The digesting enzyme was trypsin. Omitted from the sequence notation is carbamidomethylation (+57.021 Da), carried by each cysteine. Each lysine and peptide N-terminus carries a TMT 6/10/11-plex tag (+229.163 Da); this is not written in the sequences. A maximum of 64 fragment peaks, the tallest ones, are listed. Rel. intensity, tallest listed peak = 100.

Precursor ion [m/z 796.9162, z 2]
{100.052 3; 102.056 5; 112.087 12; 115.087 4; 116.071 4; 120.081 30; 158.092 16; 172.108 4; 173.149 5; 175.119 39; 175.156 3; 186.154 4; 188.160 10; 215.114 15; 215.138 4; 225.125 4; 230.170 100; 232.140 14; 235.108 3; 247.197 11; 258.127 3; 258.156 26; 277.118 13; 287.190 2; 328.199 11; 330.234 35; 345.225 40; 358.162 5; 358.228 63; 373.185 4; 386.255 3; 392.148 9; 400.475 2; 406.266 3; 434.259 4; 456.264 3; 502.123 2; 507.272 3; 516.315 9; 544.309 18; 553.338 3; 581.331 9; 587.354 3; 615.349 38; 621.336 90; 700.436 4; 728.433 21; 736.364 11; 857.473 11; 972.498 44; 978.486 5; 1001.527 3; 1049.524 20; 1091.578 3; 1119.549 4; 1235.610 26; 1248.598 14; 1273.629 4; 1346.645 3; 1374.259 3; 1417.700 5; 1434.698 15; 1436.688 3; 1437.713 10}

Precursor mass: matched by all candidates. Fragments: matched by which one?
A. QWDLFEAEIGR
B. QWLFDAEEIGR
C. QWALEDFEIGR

C: QWALEDFEIGR. Totals of matched b and y ions: 9 for A, 9 for B and 15 for C.

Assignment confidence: confident, 99%
Peak labels:
102.056: immonium E
112.087: immonium R-NH3
120.081: immonium F
158.092: y1-NH3
175.119: y1
215.114: y2-NH3
230.170: tag ion
232.140: y2
277.118: int. FE
328.199: y3-NH3
330.234: a1
345.225: y3
358.162: int. LED
358.228: b1
392.148: int. EDF
516.315: a2
544.309: b2
587.354: a3
615.349: b3
621.336: y5
700.436: a4
728.433: b4
736.364: y6
857.473: b5
972.498: b6
978.486: y8
1049.524: y9
1235.610: y10
1248.598: b8